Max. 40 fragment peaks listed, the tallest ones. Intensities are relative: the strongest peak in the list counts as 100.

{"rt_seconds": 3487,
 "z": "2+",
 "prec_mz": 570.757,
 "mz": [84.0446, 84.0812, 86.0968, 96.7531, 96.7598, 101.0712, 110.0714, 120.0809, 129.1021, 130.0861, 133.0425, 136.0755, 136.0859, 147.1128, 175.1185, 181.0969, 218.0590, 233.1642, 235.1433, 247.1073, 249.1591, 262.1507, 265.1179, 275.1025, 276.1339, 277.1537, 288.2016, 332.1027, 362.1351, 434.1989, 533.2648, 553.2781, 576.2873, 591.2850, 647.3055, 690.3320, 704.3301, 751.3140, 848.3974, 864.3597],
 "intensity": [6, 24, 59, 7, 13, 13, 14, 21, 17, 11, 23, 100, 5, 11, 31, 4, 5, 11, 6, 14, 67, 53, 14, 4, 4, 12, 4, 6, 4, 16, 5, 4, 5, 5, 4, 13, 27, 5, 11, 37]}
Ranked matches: {"LYC(cam)GNVGDSR": "99%"}
Mods: carbamidomethylation on C3
Chemical formula: C46H73N15O17S
Matched intensity: 64%
Protein match: protein-serine/threonine phosphatase (TRIADDRAFT_25999, B3RXN7)
Annotated peaks:
mz,ion
175.1185,y1 +R
262.1507,y2 +S
434.1989,y4 +GD
533.2648,y5 +V
647.3055,y6 +N
704.3301,y7 +G
864.3597,y8 +C(cam)
277.1537,b2 +LY
249.1591,a2
218.0590,int C(cam)G
332.1027,int C(cam)GN
86.0968,Imm-L/I
133.0425,Imm-C(cam)
136.0755,Imm-Y

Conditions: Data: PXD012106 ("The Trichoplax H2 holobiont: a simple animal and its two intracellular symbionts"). Source species: Trichoplax sp. H2. Enzyme: trypsin. Setup: Q Exactive, HCD.